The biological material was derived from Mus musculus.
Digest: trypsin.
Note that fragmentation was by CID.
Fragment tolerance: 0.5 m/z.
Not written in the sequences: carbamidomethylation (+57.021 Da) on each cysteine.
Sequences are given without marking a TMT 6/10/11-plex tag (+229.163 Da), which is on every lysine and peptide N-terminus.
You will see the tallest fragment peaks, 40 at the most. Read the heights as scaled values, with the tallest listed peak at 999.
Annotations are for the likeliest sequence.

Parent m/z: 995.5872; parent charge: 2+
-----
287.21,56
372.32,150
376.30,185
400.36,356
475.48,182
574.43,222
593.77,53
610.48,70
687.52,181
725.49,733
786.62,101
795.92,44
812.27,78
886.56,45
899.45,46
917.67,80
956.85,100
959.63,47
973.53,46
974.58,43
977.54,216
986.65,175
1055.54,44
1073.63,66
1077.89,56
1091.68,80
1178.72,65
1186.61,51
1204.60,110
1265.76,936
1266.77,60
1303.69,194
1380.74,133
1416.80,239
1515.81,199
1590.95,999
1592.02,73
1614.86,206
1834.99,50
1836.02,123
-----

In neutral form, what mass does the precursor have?
From (m/z − 1.00728) × 2 we get 1989.160 Da.

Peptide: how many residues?
The peptide has 15 residues.

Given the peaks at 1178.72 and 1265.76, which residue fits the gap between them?
Between the peaks lies a gap of 87.04, matching serine (S), for which the residue mass is 87.03.

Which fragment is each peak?
376.30 -> y1 | 475.48 -> y2 | 574.43 -> y3 | 687.52 -> y4 | 786.62 -> y5 | 917.67 -> y6 | 1091.68 -> y8 | 1178.72 -> y9 | 1265.76 -> y10 | 1380.74 -> y11 | 1590.95 -> y13 | 795.92 -> y13++ | 287.21 -> b1 | 400.36 -> b2 | 610.48 -> b4 | 725.49 -> b5 | 899.45 -> b7 | 1073.63 -> b9 | 1204.60 -> b10 | 1303.69 -> b11 | 1416.80 -> b12 | 1515.81 -> b13 | 1614.86 -> b14 | 1055.54 -> b9-H2O | 1186.61 -> b10-H2O | 372.32 -> a2 | 1266.77 -> y10 isotope | 1592.02 -> y13 isotope

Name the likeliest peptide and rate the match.
GIPLDSSSSMVIVVK (0.99)

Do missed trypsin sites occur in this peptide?
No, none.

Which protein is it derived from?
Myoferlin (Myof, B9EK95), residues 56 to 70.